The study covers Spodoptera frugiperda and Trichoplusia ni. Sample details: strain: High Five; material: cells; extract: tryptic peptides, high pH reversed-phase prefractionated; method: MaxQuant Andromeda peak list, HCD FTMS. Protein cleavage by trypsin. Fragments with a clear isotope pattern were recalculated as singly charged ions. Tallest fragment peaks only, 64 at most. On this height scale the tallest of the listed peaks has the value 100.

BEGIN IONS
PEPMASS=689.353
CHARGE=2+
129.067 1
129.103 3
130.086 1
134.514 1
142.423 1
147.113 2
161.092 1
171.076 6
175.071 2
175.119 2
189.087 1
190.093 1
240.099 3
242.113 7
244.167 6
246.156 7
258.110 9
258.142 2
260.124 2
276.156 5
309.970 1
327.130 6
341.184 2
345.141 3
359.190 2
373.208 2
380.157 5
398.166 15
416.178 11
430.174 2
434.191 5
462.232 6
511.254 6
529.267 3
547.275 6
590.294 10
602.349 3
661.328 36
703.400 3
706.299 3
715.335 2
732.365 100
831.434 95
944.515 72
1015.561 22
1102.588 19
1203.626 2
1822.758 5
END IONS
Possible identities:
1) SSTSALVAAQSEAR (0.99)
Modified residues: none | Formula: C55H96N18O23 | Calculated monoisotopic mass: 1376.6896 Da | Matched intensity: 84% | Measured neutral mass: 1376.691 Da | Residues the ladder does not order: S11-E12
Fragment matches:
175.119	y1
246.156	y2
462.232	y4
590.294	y5
661.328	y6
732.365	y7
831.434	y8
944.515	y9
1015.561	y10
1102.588	y11
1203.626	y12
175.071	b2
434.191	b5
547.275	b6
715.335	y7-17
258.110	b3-18
345.141	b4-18
416.178	b5-18
529.267	b6-18
161.092	int(ST-28)
171.076	int(ST-18)
189.087	int(ST)
242.113	int(TSA-18)
260.124	int(TSA)
373.208	int(TSAL)